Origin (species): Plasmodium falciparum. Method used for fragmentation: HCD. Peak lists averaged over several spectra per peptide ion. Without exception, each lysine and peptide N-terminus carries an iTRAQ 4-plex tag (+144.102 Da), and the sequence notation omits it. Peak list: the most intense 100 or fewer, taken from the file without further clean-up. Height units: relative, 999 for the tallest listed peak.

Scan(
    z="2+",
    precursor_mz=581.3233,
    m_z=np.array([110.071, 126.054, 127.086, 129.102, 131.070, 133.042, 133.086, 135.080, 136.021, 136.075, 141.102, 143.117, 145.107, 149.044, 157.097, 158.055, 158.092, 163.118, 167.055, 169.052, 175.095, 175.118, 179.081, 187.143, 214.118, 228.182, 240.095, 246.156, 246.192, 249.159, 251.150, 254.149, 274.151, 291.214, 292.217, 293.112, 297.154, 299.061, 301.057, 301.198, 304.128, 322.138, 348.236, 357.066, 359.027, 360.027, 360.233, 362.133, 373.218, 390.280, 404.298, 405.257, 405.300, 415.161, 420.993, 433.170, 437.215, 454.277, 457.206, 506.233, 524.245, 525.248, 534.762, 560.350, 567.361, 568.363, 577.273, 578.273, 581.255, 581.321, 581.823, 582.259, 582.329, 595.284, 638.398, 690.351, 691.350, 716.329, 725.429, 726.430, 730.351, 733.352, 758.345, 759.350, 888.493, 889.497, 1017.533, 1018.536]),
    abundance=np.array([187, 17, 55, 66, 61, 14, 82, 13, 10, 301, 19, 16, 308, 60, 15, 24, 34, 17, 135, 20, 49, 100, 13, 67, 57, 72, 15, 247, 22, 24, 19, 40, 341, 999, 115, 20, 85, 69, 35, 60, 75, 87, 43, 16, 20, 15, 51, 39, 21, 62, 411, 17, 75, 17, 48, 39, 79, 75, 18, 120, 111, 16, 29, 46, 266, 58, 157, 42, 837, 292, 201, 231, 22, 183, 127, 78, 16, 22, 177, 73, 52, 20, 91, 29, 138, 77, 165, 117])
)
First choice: EYSAYIK
Assignment confidence: 99%
Next best: none
PTMs: only the fixed ones | Formula: C49[13C]6H84N10[15N]2O15 | From protein: Translationally-controlled tumor protein homolog (TCTP, Q8I3Z5) | Protein positions: 86-92 | Taxon: Plasmodium falciparum
Fragment annotation:
- 136.075: Y immonium
- 145.107: whole tag
- 246.156: a1
- 274.151: b1
- 291.214: y1
- 292.217: y1 13C
- 304.128: internal YSA-H2O
- 322.138: internal YSA
- 404.298: y2
- 405.300: y2 13C
- 437.215: b2
- 506.233: b3-H2O
- 524.245: b3
- 525.248: b3 13C
- 567.361: y3
- 568.363: y3 13C
- 577.273: b4-H2O
- 578.273: b4-H2O 13C
- 581.321: parent++
- 581.823: parent++ 13C
- 582.329: parent++ 13C2
- 595.284: b4
- 638.398: y4
- 725.429: y5
- 726.430: y5 13C
- 730.351: a5
- 758.345: b5
- 759.350: b5 13C
- 888.493: y6
- 889.497: y6 13C